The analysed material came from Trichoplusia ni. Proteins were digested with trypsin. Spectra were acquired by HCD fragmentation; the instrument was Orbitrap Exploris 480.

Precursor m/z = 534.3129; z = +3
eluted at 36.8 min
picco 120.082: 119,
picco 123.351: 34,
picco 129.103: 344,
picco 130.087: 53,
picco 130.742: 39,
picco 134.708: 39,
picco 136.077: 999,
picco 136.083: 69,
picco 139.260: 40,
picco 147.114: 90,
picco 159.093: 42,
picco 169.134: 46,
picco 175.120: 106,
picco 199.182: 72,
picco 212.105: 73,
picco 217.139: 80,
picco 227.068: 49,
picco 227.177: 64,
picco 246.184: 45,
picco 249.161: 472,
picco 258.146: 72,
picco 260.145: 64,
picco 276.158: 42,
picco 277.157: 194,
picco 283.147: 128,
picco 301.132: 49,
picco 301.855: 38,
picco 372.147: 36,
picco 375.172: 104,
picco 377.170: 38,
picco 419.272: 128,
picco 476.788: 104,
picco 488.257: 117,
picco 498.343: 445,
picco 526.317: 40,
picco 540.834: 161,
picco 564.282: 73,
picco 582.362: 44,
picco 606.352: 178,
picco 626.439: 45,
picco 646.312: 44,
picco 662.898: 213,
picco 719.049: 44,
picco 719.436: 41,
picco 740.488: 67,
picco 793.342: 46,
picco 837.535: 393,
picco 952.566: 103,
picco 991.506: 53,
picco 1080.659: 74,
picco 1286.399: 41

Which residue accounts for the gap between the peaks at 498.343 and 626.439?
Between the peaks lies a gap of 128.096, matching lysine (K), for which the residue mass is 128.095.

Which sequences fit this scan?
YLIMKDPNKPLIR, probability 0.99

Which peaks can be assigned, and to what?
immonium Y: 136.08
a2: 249.16
y4: 498.34
y7: 837.54
y11++: 662.90
b2: 277.16
y10++: 606.35
y9++: 540.83
y7++: 419.27
b8++: 488.26
y1: 175.12
internal MKD: 375.17
y8++: 476.79
y8: 952.57
y9: 1080.66
internal PN: 212.11
internal LI-CO: 199.18
y6: 740.49
internal MK: 260.15
internal LI: 227.18
y5: 626.44
y12++: 719.44

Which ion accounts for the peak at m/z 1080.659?
Identity of m/z 1080.659: y9 - the last 9 residues (KDPNKPLIR), charge 1+.

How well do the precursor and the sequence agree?
The calculated value is m/z 534.3130, and the resulting error is -0.1 ppm.

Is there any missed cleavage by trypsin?
1, namely after K5.